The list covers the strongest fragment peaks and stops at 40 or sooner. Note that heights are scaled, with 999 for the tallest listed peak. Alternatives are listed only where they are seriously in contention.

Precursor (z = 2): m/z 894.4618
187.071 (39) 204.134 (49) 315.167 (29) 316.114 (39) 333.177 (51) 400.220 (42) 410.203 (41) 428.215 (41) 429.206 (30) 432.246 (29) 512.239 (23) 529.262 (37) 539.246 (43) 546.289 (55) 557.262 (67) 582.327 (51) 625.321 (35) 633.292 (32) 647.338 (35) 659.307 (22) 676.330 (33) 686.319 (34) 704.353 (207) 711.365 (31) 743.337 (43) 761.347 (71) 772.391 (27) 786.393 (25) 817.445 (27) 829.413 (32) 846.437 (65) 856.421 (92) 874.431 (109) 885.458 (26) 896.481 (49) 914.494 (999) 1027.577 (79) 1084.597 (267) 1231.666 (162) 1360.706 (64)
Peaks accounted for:
- 204.134: y2 +GK
- 333.177: y3 +E
- 432.246: y4 +V
- 546.289: y5 +N
- 647.338: y6 +T
- 704.353: y7 +G
- 817.445: y8 +I
- 914.494: y9 +P
- 1027.577: y10 +L
- 1084.597: y11 +G
- 1231.666: y12 +F
- 1360.706: y13 +E
- 428.215: b5
- 557.262: b6 +E
- 761.347: b8 +FG
- 874.431: b9 +L
- 315.167: y3-H2O
- 529.262: y5-NH3
- 896.481: y9-H2O
- 410.203: b5-H2O
- 539.246: b6-H2O
- 686.319: b7-H2O
- 743.337: b8-H2O
- 856.421: b9-H2O
- 400.220: a5
- 846.437: a9
- 885.458: p-H2O²⁺
- 187.071: int. GE
- 316.114: int. GEE
- 582.327: int. PIGTNV
Proposed peptides:
* AGLGEEFGLPIGTNVEGK (confidence 99%)
Theoretical neutral mass: 1786.9101 Da
Precursor mass error: -0.6 ppm
Bonds covered: 12 of 17
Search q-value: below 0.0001
Source protein: Hydrogenase, Fe-only (CLOSTASPAR_04871, C0D6H4)
Species: [Clostridium] asparagiforme
Measured neutral mass: 1786.909 Da

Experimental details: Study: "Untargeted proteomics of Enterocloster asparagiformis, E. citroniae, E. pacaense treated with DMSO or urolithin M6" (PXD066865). Recorded for this sample: material: cell lysate; treatment: vehicle (DMSO); time: 4 h. The proteins were cleaved with trypsin. Acquired on Orbitrap Fusion.